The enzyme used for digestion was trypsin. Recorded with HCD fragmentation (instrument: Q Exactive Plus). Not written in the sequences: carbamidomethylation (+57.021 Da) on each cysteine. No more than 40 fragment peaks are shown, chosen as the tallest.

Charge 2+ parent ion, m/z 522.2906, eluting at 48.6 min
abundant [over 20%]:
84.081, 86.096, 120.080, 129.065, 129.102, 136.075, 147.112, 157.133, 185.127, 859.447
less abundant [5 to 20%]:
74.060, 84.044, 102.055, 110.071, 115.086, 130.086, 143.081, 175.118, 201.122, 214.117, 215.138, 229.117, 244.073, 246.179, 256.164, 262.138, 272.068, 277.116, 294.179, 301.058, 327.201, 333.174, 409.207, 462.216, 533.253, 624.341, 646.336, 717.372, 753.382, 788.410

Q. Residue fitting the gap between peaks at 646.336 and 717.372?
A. The spacing comes out at 71.036. That corresponds to alanine (A), residue mass 71.037.

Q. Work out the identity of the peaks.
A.
- imm(E-H2O), 84.044
- imm(K-NH3), 84.081
- imm(L/I), 86.096
- imm(E), 102.055
- internal-AA-CO, 115.086
- y_1-H2O, 129.102
- y_1-NH3, 130.086
- internal-AA, 143.081
- y_1, 147.112
- a_2, 157.133
- b_2, 185.127
- internal-AAA, 214.117
- b_3, 256.164
- b_4, 327.201
- y_3, 333.174
- y_4, 462.216
- y_5, 533.253
- y_6, 646.336
- y_7, 717.372
- y_8, 788.410
- y_9, 859.447

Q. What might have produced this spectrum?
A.
1) ALAAALAEGEK (0.99)

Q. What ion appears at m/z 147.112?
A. The ion at m/z 147.112 is y_1, corresponding to the last residue (K), charge 1+.

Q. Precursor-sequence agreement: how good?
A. The theoretical value, m/z 522.2902, yields a relative error of +0.7 ppm.